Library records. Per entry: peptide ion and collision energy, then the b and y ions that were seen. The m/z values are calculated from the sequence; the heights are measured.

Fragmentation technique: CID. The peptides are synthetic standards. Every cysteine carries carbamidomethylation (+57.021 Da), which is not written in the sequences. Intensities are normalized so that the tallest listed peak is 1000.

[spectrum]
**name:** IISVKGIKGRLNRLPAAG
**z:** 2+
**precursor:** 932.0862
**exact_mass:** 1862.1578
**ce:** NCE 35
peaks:
894.570  1000 <b17++>
718.465  617 <b13++>
811.478  538 <y8>
839.571  432 <b8>
896.593  432 <b9>
775.007  397 <b14++>
775.486  397 <y15++>
598.392  278 <b6>
711.476  268 <b7>
859.052  256 <b16++>
698.394  215 <y7>
661.904  166 <y13++>
1322.802  148 <y13>
1024.601  148 <y10>
584.352  143 <y6>
1052.694  140 <b10>
875.544  136 <y17++>
1279.821  135 <b12>
541.371  128 <b5>
314.207  113 <b3>
640.414  107 <b12++>
1165.778  98 <b11>
428.250  98 <y5>
633.394  93 <y12++>
315.166  92 <y4>
823.533  89 <b15++>
1152.696  68 <y11>
413.276  44 <b4>
484.293  38 <y9++>
1265.780  37 <y12>
967.580  34 <y9>
1549.965  25 <y15>
1450.896  18 <y14>
1646.059  18 <b15>
583.393  14 <b11++>
1636.997  7 <y16>
448.800  5 <b9++>

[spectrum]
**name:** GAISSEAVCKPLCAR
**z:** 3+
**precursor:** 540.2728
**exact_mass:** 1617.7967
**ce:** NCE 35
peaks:
689.334  1000 <y12++>
645.818  500 <y11++>
745.876  467 <y13++>
616.294  318 <b7>
616.324  318 <y5>
502.247  299 <b10++>
502.262  299 <y8++>
602.302  165 <y10++>
715.362  140 <b8>
452.728  130 <y7++>
329.182  103 <b4>
242.150  94 <b3>
519.271  92 <y4>
308.665  80 <y5++>
372.713  64 <y6++>
416.214  49 <b5>
875.393  45 <b9>
687.331  34 <b13++>
607.316  29 <b12++>
1003.488  26 <b10>
1003.518  26 <y8>
406.187  24 <y3>
545.257  19 <b6>
175.119  19 <y1>
246.156  18 <y2>
744.419  18 <y6>
781.395  11 <y14++>
260.139  8 <y4++>
904.449  5 <y7>

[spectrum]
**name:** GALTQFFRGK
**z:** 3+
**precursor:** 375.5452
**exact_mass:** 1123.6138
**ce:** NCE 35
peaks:
498.785  1000 <y8++>
442.243  180 <y7++>
489.761  97 <b9++>
129.066  57 <b2>
507.304  28 <y4>
391.719  27 <y6++>
242.150  24 <b3>
343.198  9 <b4>
360.235  7 <y3>
534.303  7 <y9++>
471.256  7 <b5>
254.156  5 <y4++>
147.113  3 <y1>
461.251  2 <b8++>
654.372  2 <y5>
618.325  1 <b6>
180.621  1 <y3++>
204.134  1 <y2>
782.431  1 <y6>
765.393  1 <b7>
921.494  1 <b8>

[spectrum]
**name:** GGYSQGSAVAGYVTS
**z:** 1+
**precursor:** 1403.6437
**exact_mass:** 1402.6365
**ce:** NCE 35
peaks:
1197.553  1000 <b13>
1098.485  748 <b12>
1298.601  597 <b14>
878.400  236 <b10>
807.363  235 <b9>
935.422  105 <b11>
1126.537  103 <y12>
911.447  73 <y10>
1039.505  61 <y11>
767.393  50 <y8>
696.356  49 <y7>
708.295  40 <b8>
854.425  30 <y9>
597.288  27 <y6>
1289.601  24 <y13>
550.226  17 <b6>
637.258  13 <b7>
493.204  10 <b5>
526.251  7 <y5>
1346.622  2 <y14>

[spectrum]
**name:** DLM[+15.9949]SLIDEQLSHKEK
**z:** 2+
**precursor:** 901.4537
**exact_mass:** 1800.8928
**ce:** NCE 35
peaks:
869.484  1000 <y7>
1113.553  149 <y9>
998.527  140 <y8>
1226.638  124 <y10>
843.940  102 <y14++>
828.401  77 <b14++>
787.398  53 <y13++>
713.880  44 <y12++>
741.425  42 <y6>
628.341  41 <y5>
541.309  40 <y4>
1174.566  35 <b10>
576.270  34 <b5>
1526.752  32 <b13>
1426.754  31 <y12>
689.354  31 <b6>
1398.657  22 <b12>
804.381  21 <b7>
1339.722  21 <y11>
933.423  18 <b8>
763.880  17 <b13++>
1261.598  17 <b11>
404.250  16 <y3>
1061.482  15 <b9>
376.154  14 <b3>
670.364  10 <y11++>
463.186  9 <b4>
276.155  7 <y2>
1655.795  7 <b14>
557.280  5 <y9++>
435.246  4 <y7++>
1573.789  3 <y13>
1686.873  1 <y14>

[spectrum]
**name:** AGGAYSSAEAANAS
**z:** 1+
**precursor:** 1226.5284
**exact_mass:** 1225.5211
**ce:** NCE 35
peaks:
1121.486  1000 <b13>
936.406  328 <b11>
1050.449  235 <b12>
865.369  215 <b10>
794.332  117 <b9>
807.348  34 <y9>
970.411  29 <y10>
665.289  22 <b8>
720.316  21 <y8>
633.284  18 <y7>
562.247  15 <y6>
1155.491  10 <y13>
1098.470  10 <y12>
594.252  9 <b7>
507.220  8 <b6>
1041.448  7 <y11>
420.188  5 <b5>
433.204  2 <y5>
362.167  1 <y4>

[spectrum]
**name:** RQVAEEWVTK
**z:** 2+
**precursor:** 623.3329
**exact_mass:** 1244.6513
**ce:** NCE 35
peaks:
998.505  1000 <b8>
713.358  698 <b6>
899.437  516 <b7>
533.308  409 <y4>
1099.553  376 <b9>
248.160  315 <y2>
584.315  274 <b5>
550.280  249 <b9++>
662.351  151 <y5>
347.229  130 <y3>
499.756  83 <b8++>
450.222  82 <b7++>
1089.557  66 <y9>
455.272  64 <b4>
862.430  50 <y7>
481.253  33 <y8++>
384.235  29 <b3>
791.393  26 <y6>
396.200  22 <y6++>
331.679  18 <y5++>
285.167  14 <b2>
961.499  12 <y8>
357.182  12 <b6++>
545.282  10 <y9++>

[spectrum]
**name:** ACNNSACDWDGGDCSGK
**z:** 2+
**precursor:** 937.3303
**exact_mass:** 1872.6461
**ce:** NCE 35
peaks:
893.288  1000 <b8>
680.267  755 <y7>
795.294  497 <y8>
1256.431  457 <y11>
981.373  390 <y9>
1096.400  381 <y10>
1194.394  335 <b10>
1327.468  334 <y12>
901.812  299 <y16++>
1414.500  167 <y13>
451.197  152 <y4>
821.796  143 <y15++>
623.245  121 <y6>
1079.367  111 <b9>
547.193  107 <b5>
566.224  101 <y5>
778.261  65 <b7>
1670.526  63 <b15>
1423.464  63 <b13>
1528.543  53 <y14>
1642.586  52 <y15>
291.166  50 <y3>
460.161  40 <b4>
1583.494  40 <b14>
491.190  39 <y9++>
346.118  38 <b3>
618.230  34 <b6>
1251.415  30 <b11>
398.151  30 <y8++>
1727.548  26 <b16>
707.754  17 <y13++>
1308.437  17 <b12>
664.238  15 <y12++>

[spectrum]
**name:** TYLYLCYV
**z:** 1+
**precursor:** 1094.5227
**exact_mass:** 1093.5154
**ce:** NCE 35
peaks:
977.444  1000 <b7>
814.380  478 <b6>
830.412  252 <y6>
654.350  225 <b5>
717.328  152 <y5>
541.266  100 <b4>
554.264  82 <y4>
441.180  64 <y3>
378.202  30 <b3>
993.475  25 <y7>

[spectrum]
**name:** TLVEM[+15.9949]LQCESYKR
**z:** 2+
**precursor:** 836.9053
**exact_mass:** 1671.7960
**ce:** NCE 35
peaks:
729.839  1000 <y11++>
970.441  784 <y7>
680.305  636 <y10++>
1083.525  573 <y8>
553.309  534 <y4>
615.784  369 <y9++>
1230.561  288 <y9>
682.352  273 <y5>
842.383  270 <y6>
1359.603  214 <y10>
703.370  162 <b6>
466.277  155 <y3>
443.250  148 <b4>
303.214  94 <y2>
1498.692  83 <b12>
590.285  74 <b5>
1458.672  71 <y11>
1120.501  70 <b9>
991.459  66 <b8>
314.207  64 <b3>
1207.533  62 <b10>
1370.597  40 <b11>
542.266  30 <y8++>
421.695  10 <y6++>

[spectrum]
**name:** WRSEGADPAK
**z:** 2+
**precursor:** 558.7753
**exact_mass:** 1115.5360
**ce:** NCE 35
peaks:
802.348  1000 <b7>
315.203  529 <y3>
970.438  73 <b9>
218.150  27 <y2>
774.363  18 <y8>
430.220  15 <b3>
430.230  15 <y4>
687.321  15 <b6>
687.331  15 <y7>
485.723  14 <b9++>
343.188  14 <b2>
899.401  8 <b8>
450.204  8 <b8++>
616.284  5 <b5>
401.678  5 <b7++>
501.267  4 <y5>
344.164  2 <b6++>
344.169  2 <y7++>
930.464  2 <y9>
387.685  1 <y8++>
251.137  1 <y5++>

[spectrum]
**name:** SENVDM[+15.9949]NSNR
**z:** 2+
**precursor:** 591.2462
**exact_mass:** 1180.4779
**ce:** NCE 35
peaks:
752.299  1000 <y6>
483.209  569 <y8++>
430.193  455 <b4>
851.368  308 <y7>
965.411  289 <y8>
331.125  287 <b3>
545.220  258 <b5>
490.237  249 <y4>
692.256  188 <b6>
217.082  158 <b2>
376.194  155 <y3>
376.653  155 <y6++>
893.331  89 <b8>
637.272  87 <y5>
289.162  83 <y2>
175.119  73 <y1>
1007.373  73 <b9>
426.187  49 <y7++>
806.299  37 <b7>
319.140  24 <y5++>

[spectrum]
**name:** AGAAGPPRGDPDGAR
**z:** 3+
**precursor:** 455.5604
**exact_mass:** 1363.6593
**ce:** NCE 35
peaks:
547.771  1000 <y11++>
519.260  581 <y10++>
583.289  427 <y12++>
618.808  317 <y13++>
271.140  194 <b4>
200.103  184 <b3>
328.162  180 <b5>
647.318  156 <y14++>
515.257  87 <y5>
425.712  84 <b10++>
258.132  47 <y5++>
303.178  32 <y3>
470.733  16 <y9++>
531.752  10 <b12++>
850.417  10 <b10>
339.688  7 <b8++>
735.390  6 <b9>
687.306  6 <y7>
418.204  6 <y4>
422.207  3 <y8++>
630.284  2 <y6>
522.267  2 <b7>
368.198  2 <b9++>
315.646  1 <y6++>
129.066  1 <b2>
425.214  1 <b6>
595.781  1 <b14++>
678.368  1 <b8>
175.119  1 <y1>
246.156  1 <y2>

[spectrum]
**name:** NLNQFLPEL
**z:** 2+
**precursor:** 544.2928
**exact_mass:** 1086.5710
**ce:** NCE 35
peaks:
358.197  1000 <y3>
730.388  904 <b6>
470.236  229 <b4>
471.281  190 <y4>
956.484  115 <b8>
617.304  107 <b5>
618.350  71 <y5>
261.145  52 <y2>
827.441  34 <b7>
860.451  30 <y7>
228.134  25 <b2>
973.535  13 <y8>
342.177  8 <b3>
746.408  7 <y6>